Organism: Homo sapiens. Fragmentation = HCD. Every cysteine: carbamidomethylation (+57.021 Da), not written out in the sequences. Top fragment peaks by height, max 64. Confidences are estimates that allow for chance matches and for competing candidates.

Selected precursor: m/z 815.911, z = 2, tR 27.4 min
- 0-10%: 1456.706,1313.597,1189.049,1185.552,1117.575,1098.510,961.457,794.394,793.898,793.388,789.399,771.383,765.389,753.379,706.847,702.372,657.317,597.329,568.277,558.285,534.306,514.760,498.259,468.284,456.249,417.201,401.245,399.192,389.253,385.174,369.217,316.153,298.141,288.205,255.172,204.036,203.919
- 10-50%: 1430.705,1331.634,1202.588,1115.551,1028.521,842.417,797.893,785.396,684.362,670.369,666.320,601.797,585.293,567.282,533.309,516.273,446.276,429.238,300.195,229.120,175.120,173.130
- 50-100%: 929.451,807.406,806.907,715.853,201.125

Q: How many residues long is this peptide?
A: 16 residues long.

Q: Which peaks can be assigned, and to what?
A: y1 +R (175.120) | y2 +L (288.205) | y3 +T (389.253) | y4 +G (446.276) | y5 +S (533.309) | y6 +H (670.369) | y7 +D (785.396) | y8 +G (842.417) | y9 +S (929.451) | y10 +V (1028.521) | y10²⁺ (514.760) | y11 +S (1115.551) | y11²⁺ (558.285) | y12 +S (1202.588) | y12²⁺ (601.797) | y13 +E (1331.634) | y13²⁺ (666.320) | y14 +V (1430.705) | y14²⁺ (715.853) | y15²⁺ +V (765.389) | b2 +TV (201.125) | b3 +V (300.195) | b4 +E (429.238) | b5 +S (516.273) | b7 +SV (702.372) | b8 +S (789.399) | b10 +GD (961.457) | b11 +H (1098.510) | b12 +S (1185.552) | b15 +GTL (1456.706) | y13-H2O²⁺ (657.317) | y14-H2O²⁺ (706.847) | b5-H2O (498.259) | b6-H2O (585.293) | b7-H2O (684.362) | a2 (173.130) | a4 (401.245) | p-H2O²⁺ (806.907) | p-NH3²⁺ (807.406) | int. VE (229.120) | int. VES-H2O (298.141) | int. VES (316.153)

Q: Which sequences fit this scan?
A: TVVESSVSGDHSGTLR
How sure: 99%

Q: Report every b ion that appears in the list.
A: b2, b3, b4, b5, b7, b8, b10, b11, b12 and b15.

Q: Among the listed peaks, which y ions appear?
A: y1, y2, y3, y4, y5, y6, y7, y8, y9, y10, y11, y12, y13, y14 and y15.

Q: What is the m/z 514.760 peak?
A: m/z 514.760 is assigned as y10²⁺, that is, the last 10 residues (VSGDHSGTLR), charge 2+.

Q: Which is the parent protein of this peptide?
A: Rho guanine nucleotide exchange factor 38 (ARHGEF38, Q9NXL2), residues 36 to 51.